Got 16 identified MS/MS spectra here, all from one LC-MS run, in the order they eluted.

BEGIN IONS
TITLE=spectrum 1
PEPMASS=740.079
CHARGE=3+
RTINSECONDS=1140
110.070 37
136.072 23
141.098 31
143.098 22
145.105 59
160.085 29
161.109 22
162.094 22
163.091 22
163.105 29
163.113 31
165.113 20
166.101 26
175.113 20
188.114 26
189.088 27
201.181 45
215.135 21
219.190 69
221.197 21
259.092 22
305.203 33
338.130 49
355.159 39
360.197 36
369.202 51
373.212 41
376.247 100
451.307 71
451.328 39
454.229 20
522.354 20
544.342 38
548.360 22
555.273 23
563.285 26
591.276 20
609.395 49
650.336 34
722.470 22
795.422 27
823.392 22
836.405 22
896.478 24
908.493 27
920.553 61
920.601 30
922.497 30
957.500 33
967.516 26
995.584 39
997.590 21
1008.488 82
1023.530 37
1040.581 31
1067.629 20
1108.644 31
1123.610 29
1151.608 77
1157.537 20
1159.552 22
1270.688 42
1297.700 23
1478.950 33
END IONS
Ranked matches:
* (+304.21)-APAIGDHGQFPTLSAK(+304.21), 90%
Explained intensity: 20% | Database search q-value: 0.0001
Fragment ions: 522.354 (y2) | 609.395 (y3) | 305.203 (y3^2+) | 722.470 (y4) | 1067.629 (y7) | 376.247 (b1) | 544.342 (b3) | 1151.608 (b9) | 1123.610 (a9) | 110.070 (imm H)

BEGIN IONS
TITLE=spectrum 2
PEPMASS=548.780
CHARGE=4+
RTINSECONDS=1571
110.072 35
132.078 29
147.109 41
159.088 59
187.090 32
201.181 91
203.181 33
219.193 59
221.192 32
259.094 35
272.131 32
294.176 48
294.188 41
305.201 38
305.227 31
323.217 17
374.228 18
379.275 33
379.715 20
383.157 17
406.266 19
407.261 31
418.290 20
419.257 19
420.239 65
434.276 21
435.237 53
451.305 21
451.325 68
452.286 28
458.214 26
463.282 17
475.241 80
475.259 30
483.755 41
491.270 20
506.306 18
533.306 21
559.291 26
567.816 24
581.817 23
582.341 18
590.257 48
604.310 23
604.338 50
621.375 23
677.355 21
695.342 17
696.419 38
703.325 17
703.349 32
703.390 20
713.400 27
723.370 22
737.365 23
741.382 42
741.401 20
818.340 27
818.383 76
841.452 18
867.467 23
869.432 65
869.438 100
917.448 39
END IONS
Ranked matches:
* (+304.21)-NANHQPPVLVDLDWNR, 99%
Explained intensity: 33% | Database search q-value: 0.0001
Fragment ions: 475.241 (y3) | 590.257 (y4) | 703.349 (y5) | 818.383 (y6) | 917.448 (y7) | 419.257 (b1) | 604.338 (b3) | 741.401 (b4) | 869.438 (b5) | 435.237 (b5^2+) | 483.755 (b6^2+) | 581.817 (b8^2+) | 272.131 (y2-NH3) | 458.214 (y3-NH3) | 723.370 (b4-H2O) | 713.400 (a4) | 110.072 (imm H)

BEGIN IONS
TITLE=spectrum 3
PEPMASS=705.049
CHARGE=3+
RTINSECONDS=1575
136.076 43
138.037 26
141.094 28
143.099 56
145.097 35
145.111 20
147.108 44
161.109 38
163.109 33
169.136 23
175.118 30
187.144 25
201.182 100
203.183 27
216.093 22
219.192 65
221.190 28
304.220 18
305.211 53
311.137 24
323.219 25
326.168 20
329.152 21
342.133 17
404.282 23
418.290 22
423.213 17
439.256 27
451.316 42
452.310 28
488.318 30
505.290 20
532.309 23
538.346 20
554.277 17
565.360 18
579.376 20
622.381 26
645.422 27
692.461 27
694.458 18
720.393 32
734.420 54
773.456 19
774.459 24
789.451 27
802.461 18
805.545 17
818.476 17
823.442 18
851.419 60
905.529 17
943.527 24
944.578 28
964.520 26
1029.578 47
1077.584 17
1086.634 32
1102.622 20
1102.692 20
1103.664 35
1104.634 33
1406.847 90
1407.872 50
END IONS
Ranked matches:
* (+304.21)-AETNMLLMSPVGGGK(+304.21), 90%
Explained intensity: 13% | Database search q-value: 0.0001
Fragment ions: 451.316 (y1) | 565.360 (y3) | 622.381 (y4) | 905.529 (y7) | 505.290 (b2) | 851.419 (b5) | 1077.584 (b7) | 305.211 (intact tag)

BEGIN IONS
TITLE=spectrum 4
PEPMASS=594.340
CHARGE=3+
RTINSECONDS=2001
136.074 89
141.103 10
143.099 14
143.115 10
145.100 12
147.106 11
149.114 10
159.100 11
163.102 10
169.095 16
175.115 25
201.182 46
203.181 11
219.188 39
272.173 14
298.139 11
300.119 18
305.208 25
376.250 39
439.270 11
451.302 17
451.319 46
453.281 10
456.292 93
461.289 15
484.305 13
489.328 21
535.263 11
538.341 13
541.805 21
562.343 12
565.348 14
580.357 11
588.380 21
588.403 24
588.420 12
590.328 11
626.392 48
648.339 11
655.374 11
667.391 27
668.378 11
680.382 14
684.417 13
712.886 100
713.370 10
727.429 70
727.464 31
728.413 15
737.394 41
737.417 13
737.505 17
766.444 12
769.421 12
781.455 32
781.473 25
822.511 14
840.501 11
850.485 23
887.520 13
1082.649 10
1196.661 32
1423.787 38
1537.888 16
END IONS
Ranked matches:
* (+304.21)-AIVPSDIPEAVIPR, 85%
Explained intensity: 12% | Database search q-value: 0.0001
Fragment ions: 272.173 (y2) | 684.417 (y6) | 781.455 (y7) | 376.250 (b1) | 489.328 (b2) | 588.403 (b3) | 887.520 (b6) | 538.341 (y5-NH3)

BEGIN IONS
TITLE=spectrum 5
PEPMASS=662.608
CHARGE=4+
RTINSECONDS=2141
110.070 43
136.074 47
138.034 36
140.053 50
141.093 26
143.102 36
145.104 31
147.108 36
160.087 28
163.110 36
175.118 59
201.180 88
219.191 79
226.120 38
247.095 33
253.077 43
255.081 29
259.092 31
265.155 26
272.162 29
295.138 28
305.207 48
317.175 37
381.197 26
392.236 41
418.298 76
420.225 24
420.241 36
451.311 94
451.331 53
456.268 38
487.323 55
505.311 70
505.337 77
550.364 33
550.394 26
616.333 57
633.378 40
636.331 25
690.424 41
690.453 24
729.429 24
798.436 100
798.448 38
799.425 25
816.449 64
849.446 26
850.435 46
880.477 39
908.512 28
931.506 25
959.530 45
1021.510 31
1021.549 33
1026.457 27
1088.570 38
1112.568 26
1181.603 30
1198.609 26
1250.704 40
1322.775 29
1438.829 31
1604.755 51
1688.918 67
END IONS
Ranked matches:
* (+304.21)-LSPQSAASYVFRDEELVK(+304.21), 90%
Explained intensity: 21% | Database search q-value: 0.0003
Fragment ions: 451.311 (y1) | 550.394 (y2) | 1438.829 (y9) | 1688.918 (y11) | 880.477 (y12^2+) | 418.298 (b1) | 505.337 (b2) | 959.530 (b7) | 487.323 (b2-H2O) | 136.074 (imm Y)

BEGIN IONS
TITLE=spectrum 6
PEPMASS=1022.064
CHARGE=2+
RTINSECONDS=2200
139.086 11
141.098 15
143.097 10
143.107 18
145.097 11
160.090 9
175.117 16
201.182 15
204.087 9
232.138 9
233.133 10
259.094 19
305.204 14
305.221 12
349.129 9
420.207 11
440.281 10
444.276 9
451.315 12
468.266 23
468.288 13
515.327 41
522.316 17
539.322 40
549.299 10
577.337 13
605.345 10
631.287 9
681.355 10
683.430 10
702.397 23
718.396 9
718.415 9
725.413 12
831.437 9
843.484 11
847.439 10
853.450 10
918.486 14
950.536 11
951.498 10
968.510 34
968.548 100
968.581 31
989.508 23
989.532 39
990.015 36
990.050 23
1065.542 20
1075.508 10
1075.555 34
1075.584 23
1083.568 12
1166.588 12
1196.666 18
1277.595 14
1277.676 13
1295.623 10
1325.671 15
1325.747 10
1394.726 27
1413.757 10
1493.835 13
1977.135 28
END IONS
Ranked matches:
* (+304.21)-YHLELDPQLDALVGR, 99%
Explained intensity: 30% | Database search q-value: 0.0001
Fragment ions: 175.117 (y1) | 232.138 (y2) | 515.327 (y5) | 968.548 (y9) | 1083.568 (y10) | 1196.666 (y11) | 468.266 (b1) | 605.345 (b2) | 718.415 (b3) | 1075.584 (b6) | 1413.757 (b9) | 725.413 (y7-H2O) | 950.536 (y9-H2O) | 1065.542 (y10-H2O) | 440.281 (a1) | 577.337 (a2)

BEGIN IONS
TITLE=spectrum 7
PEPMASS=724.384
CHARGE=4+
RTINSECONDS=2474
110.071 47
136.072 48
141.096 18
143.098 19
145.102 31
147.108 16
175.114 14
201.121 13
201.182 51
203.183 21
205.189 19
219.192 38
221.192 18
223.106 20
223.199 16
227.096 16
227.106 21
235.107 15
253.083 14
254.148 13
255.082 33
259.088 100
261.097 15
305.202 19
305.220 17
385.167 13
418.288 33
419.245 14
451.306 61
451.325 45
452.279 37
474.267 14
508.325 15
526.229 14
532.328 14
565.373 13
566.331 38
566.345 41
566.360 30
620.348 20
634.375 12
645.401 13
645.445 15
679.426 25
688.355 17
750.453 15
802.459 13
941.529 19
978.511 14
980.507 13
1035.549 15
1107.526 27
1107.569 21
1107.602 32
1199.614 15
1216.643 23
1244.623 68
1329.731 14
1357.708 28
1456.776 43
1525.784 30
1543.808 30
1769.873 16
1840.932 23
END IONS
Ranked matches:
* (+304.21)-FINADNQHLVSPEAIDFLDK(+304.21), 99%
Explained intensity: 31% | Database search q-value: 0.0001
Fragment ions: 451.325 (y1) | 566.345 (y2) | 679.426 (y3) | 941.529 (y5) | 452.279 (b1) | 565.373 (b2) | 750.453 (b4) | 1107.569 (b7) | 1244.623 (b8) | 1357.708 (b9) | 1456.776 (b10) | 1543.808 (b11) | 1840.932 (b14) | 1525.784 (b11-H2O) | 385.167 (internal SPEA) | 110.071 (imm H)

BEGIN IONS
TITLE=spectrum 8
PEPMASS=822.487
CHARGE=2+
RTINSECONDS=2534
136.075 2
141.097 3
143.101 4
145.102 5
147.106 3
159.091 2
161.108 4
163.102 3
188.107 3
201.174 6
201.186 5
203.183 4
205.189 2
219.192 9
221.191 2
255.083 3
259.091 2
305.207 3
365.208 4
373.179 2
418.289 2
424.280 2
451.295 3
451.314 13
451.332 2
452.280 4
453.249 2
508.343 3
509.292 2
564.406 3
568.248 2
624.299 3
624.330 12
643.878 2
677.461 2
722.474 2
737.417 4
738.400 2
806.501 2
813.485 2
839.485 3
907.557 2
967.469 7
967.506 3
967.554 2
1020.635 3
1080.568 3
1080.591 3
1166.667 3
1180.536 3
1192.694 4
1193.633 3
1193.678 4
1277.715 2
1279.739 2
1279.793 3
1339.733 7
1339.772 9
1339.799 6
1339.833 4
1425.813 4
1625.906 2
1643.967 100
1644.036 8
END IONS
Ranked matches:
* (+304.21)-FGDITELIK(+304.21), 99%
Explained intensity: 14% | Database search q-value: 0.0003
Fragment ions: 451.314 (y1) | 564.406 (y2) | 452.280 (b1) | 624.330 (b3) | 737.417 (b4) | 967.506 (b6) | 1080.591 (b7) | 1193.678 (b8) | 813.485 (p-H2O^2+)

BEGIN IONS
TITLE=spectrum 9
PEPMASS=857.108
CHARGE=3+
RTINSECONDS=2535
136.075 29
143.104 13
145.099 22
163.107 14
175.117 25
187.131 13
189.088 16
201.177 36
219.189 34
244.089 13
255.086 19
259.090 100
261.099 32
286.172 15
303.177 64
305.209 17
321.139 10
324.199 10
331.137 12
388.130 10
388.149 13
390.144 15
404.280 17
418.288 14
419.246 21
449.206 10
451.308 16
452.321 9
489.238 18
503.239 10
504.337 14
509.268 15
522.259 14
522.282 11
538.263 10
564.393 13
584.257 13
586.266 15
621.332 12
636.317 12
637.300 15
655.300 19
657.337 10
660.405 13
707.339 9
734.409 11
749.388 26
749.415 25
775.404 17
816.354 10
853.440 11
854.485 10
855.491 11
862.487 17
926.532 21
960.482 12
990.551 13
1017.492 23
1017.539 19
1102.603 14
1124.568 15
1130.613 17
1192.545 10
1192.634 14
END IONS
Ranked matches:
* (+304.21)-NLQNGQGLFTSDQILFADQR, 90%
Explained intensity: 18% | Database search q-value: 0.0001
Fragment ions: 175.117 (y1) | 303.177 (y2) | 489.238 (y4) | 636.317 (y5) | 749.388 (y6) | 862.487 (y7) | 990.551 (y8) | 660.405 (b3) | 504.337 (a2)

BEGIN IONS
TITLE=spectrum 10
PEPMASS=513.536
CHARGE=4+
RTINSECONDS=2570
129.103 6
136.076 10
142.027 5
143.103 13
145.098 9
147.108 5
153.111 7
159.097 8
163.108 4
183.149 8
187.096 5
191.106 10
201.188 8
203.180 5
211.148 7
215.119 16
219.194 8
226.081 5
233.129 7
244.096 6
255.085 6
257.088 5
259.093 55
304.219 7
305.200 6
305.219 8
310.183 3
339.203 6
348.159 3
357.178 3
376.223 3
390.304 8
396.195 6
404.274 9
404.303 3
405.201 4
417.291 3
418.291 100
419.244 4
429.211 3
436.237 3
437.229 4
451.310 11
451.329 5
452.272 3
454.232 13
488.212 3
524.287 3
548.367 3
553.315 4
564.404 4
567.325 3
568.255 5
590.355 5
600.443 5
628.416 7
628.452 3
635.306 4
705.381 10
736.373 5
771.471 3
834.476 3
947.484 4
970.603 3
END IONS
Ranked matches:
* (+304.21)-VWDQNLLQDALK(+304.21), 90%
Explained intensity: 8% | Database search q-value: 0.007
Fragment ions: 451.310 (y1) | 564.404 (y2) | 404.274 (b1) | 590.355 (b2) | 705.381 (b3) | 947.484 (b5)

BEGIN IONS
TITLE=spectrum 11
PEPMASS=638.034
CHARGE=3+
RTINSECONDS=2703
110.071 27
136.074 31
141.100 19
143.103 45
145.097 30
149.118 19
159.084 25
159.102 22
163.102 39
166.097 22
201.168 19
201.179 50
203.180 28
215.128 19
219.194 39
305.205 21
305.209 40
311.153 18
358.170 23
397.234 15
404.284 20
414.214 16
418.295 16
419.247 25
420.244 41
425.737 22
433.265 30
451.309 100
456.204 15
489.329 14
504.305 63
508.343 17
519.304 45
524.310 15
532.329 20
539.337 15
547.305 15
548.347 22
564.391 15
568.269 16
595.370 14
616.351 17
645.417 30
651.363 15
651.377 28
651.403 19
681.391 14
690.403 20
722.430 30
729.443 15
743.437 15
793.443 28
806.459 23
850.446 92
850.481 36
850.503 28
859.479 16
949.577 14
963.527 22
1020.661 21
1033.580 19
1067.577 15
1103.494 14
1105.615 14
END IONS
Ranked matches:
* (+304.21)-GAAFAAGLAAGIWK(+304.21), 90%
Explained intensity: 21% | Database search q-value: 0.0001
Fragment ions: 451.309 (y1) | 949.577 (y6) | 433.265 (b2) | 504.305 (b3) | 651.377 (b4) | 793.443 (b6) | 850.481 (b7) | 1105.615 (b10) | 305.209 (intact tag)

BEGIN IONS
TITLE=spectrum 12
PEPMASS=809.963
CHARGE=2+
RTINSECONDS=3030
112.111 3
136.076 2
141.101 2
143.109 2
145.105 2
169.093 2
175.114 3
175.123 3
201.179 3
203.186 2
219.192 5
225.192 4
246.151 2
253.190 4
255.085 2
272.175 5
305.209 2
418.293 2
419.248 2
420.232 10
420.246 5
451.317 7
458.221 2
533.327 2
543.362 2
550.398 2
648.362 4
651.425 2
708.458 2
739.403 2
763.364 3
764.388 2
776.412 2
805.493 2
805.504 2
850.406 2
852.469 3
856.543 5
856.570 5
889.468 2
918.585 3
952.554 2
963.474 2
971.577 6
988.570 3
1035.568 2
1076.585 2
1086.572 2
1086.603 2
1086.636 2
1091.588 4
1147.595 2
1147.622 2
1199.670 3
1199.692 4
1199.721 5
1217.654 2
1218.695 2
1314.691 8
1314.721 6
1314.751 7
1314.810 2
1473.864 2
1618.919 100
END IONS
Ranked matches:
* (+304.21)-DIDDSLIAAIIR, 90%
Explained intensity: 13% | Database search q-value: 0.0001
Fragment ions: 543.362 (y5) | 856.570 (y8) | 971.577 (y9) | 1086.603 (y10) | 1199.692 (y11) | 420.246 (b1) | 533.327 (b2) | 648.362 (b3) | 763.364 (b4) | 850.406 (b5) | 1076.585 (b7) | 1147.622 (b8)

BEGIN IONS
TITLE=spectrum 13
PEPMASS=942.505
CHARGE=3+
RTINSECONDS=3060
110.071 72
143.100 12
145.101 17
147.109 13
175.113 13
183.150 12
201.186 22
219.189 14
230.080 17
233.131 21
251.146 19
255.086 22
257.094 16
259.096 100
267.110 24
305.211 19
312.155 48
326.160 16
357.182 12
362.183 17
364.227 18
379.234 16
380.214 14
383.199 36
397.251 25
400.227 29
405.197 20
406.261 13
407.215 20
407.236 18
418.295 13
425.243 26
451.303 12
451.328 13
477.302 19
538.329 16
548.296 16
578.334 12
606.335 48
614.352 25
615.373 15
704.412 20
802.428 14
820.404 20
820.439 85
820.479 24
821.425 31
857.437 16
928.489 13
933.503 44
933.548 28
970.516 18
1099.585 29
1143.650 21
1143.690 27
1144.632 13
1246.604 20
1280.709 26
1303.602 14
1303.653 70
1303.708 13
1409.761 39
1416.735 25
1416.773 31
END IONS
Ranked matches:
* (+304.21)-TAEVDLPLHEIGFELQDLTPQR, 99%
Explained intensity: 44% | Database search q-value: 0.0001
Fragment ions: 400.227 (y3) | 251.146 (y4^2+) | 614.352 (y5) | 857.437 (y7) | 970.516 (y8) | 1099.585 (y9) | 1303.653 (y11) | 1416.735 (y12) | 406.261 (b1) | 477.302 (b2) | 606.335 (b3) | 820.439 (b5) | 933.503 (b6) | 1143.650 (b8) | 1280.709 (b9) | 1409.761 (b10) | 928.489 (b14^2+) | 383.199 (y3-NH3) | 802.428 (b5-H2O) | 578.334 (a3) | 110.071 (imm H) | 305.211 (intact tag)

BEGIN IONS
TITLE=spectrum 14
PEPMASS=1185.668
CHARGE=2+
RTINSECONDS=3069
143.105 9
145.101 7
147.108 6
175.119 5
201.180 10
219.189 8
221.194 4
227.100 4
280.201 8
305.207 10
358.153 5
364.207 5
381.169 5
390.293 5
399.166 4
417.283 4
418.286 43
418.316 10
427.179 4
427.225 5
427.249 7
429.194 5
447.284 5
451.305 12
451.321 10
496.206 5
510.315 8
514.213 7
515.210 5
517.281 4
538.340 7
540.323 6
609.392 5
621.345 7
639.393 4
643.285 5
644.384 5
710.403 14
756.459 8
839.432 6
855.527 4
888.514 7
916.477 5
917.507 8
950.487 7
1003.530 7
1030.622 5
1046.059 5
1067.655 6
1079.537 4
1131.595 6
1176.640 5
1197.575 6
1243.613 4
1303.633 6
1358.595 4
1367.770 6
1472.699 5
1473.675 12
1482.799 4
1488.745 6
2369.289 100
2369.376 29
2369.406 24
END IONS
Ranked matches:
* (+304.21)-LPEMIDQGDVLVFASK(+304.21), 90%
Explained intensity: 23% | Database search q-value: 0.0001
Fragment ions: 451.321 (y1) | 538.340 (y2) | 609.392 (y3) | 756.459 (y4) | 855.527 (y5) | 1067.655 (y7) | 1367.770 (y10) | 1482.799 (y11) | 418.286 (b1) | 644.384 (b3) | 888.514 (b5) | 1003.530 (b6) | 1131.595 (b7) | 1303.633 (b9) | 390.293 (a1) | 1176.640 (p-H2O^2+)

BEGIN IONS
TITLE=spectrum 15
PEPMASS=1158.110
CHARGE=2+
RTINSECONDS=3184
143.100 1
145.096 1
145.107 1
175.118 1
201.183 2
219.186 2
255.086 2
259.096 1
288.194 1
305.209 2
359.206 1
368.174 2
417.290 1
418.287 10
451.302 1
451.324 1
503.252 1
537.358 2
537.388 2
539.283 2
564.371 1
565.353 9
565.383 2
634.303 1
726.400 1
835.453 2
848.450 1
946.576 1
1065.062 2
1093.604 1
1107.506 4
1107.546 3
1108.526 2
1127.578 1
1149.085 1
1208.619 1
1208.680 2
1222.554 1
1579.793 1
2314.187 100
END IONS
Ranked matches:
* (+304.21)-LFPLGNFDGAMITMGSSPR, 90%
Explained intensity: 8% | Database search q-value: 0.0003
Fragment ions: 175.118 (y1) | 359.206 (y3) | 503.252 (y5) | 634.303 (y6) | 848.450 (y8) | 1107.546 (y11) | 1222.554 (y12) | 946.576 (b6) | 1208.680 (b8) | 1149.085 (p-H2O^2+)

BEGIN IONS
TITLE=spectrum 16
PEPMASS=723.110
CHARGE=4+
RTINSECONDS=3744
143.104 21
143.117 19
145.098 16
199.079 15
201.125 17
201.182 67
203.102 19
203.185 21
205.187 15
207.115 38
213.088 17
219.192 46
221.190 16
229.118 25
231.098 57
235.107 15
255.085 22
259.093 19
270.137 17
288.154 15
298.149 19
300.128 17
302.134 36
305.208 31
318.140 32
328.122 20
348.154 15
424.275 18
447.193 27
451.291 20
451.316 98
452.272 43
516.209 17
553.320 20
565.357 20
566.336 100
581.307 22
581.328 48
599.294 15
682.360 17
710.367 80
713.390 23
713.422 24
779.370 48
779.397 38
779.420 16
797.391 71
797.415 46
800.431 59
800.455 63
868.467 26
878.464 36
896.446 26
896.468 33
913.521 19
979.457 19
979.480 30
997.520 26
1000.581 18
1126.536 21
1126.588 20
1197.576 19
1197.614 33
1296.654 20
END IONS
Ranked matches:
* (+304.21)-FEESVTEAVESFTESISFDK(+304.21), 99%
Explained intensity: 55% | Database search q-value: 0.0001
Fragment ions: 451.316 (y1) | 566.336 (y2) | 713.422 (y3) | 800.455 (y4) | 913.521 (y5) | 1000.581 (y6) | 452.272 (b1) | 581.328 (b2) | 710.367 (b3) | 797.391 (b4) | 896.468 (b5) | 997.520 (b6) | 1126.536 (b7) | 1197.576 (b8) | 1296.654 (b9) | 779.397 (b4-H2O) | 878.464 (b5-H2O) | 979.480 (b6-H2O) | 553.320 (a2) | 682.360 (a3) | 868.467 (a5) | 203.102 (internal TE-CO) | 229.118 (internal VE) | 231.098 (internal TE) | 235.107 (internal SF) | 259.093 (internal EE) | 288.154 (internal SVT) | 302.134 (internal TEA) | 305.208 (intact tag)

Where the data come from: The biological material was derived from Arachis hypogaea. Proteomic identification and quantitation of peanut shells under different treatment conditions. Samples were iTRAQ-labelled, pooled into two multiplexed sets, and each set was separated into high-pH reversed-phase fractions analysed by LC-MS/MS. The sample: run type: fraction series; material: shell; extract: high-pH reversed-phase peptide fraction; itraq channels: mixed treatment conditions. Proteins were proteolysed with trypsin. The mass spectrometer used for acquisition was TripleTOF 5600.